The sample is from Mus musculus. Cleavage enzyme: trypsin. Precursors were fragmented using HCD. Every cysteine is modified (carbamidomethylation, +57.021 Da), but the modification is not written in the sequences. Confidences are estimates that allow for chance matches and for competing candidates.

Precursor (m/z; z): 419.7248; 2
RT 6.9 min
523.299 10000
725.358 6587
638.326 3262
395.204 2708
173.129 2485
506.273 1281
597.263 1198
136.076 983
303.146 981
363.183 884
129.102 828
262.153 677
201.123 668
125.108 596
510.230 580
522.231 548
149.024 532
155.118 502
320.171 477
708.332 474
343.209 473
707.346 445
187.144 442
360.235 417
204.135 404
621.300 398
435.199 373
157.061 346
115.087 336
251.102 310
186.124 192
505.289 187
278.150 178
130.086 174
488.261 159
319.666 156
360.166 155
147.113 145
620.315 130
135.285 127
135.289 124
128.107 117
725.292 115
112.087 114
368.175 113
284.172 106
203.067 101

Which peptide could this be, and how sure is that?
LSDYRGK - 99%

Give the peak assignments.
112.087 is immonium R-17, 129.102 is y1-18, 130.086 is y1-17, 136.076 is immonium Y, 147.113 is y1, 173.129 is a2, 186.124 is y2-18, 201.123 is b2, 203.067 is int SD, 204.135 is y2, 262.153 is y4^2+, 319.666 is y5^2+, 320.171 is int YR, 343.209 is y3-17, 360.235 is y3, 363.183 is y6^2+, 435.199 is int DYR, 505.289 is y4-18, 506.273 is y4-17, 522.231 is int SDYR, 523.299 is y4, 620.315 is y5-18, 621.300 is y5-17, 638.326 is y5, 707.346 is y6-18, 708.332 is y6-17, 725.358 is y6

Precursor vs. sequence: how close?
Calculated m/z 419.7245 implies an error of +0.7 ppm.

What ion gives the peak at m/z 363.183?
m/z 363.183 is due to y6^2+, that is, the last 6 residues (SDYRGK), charge 2+.

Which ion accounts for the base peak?
Ion: y4. m/z: 523.299. Corresponds to the last 4 residues (YRGK), charge 1+.

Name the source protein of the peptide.
Peroxiredoxin-2 (Prdx2, Q61171), residues 30 to 36.